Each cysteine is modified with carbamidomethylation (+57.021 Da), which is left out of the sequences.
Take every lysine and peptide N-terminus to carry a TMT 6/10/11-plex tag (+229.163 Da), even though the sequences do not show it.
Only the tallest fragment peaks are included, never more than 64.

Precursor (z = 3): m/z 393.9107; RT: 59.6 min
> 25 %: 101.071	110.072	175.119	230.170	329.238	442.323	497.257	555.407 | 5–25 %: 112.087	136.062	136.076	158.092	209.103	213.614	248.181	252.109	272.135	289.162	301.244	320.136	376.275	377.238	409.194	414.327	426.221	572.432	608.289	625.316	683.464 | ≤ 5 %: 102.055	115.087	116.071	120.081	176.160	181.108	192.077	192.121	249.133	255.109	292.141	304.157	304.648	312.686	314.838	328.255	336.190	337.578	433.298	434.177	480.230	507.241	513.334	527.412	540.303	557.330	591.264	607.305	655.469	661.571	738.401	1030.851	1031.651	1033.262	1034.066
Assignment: VLLQAHNR
How sure: near certain
Mods: only the fixed ones
Monoisotopic mass: 1178.7087 Da
Share of listed intensity explained: 82%
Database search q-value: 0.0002
From protein: Solute carrier family 25 member 16 (Slc25a16, Q8C0K5)
Taxon: Mus musculus
Neutral mass: 1178.710 Da
Assigned peaks: 101.071 = Imm-Q | 110.072 = Imm-H | 112.087 = Imm-R-NH3 | 158.092 = y1-NH3 | 175.119 = y1 | 181.108 = int. AH-CO | 209.103 = int. AH | 213.614 = y3²⁺ | 230.170 = intact tag | 249.133 = y4²⁺ | 252.109 = int. HN | 272.135 = y2-NH3 | 289.162 = y2 | 301.244 = a1 | 304.648 = y5-NH3²⁺ | 329.238 = b1 | 409.194 = y3-NH3 | 414.327 = a2 | 426.221 = y3 | 442.323 = b2 | 480.230 = y4-NH3 | 497.257 = y4 | 527.412 = a3 | 555.407 = b3 | 608.289 = y5-NH3 | 625.316 = y5 | 655.469 = a4 | 683.464 = b4 | 738.401 = y6

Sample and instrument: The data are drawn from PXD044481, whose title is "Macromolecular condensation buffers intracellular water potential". The sample under study is from Mus musculus. Conditions of this sample: material: primary lung fibroblasts; tmt channels: control, hypoosmotic, hyperosmotic, low temperature, high temperature (duplicates) mixed in one run. Digestion enzyme: trypsin. Acquired on Q Exactive with HCD.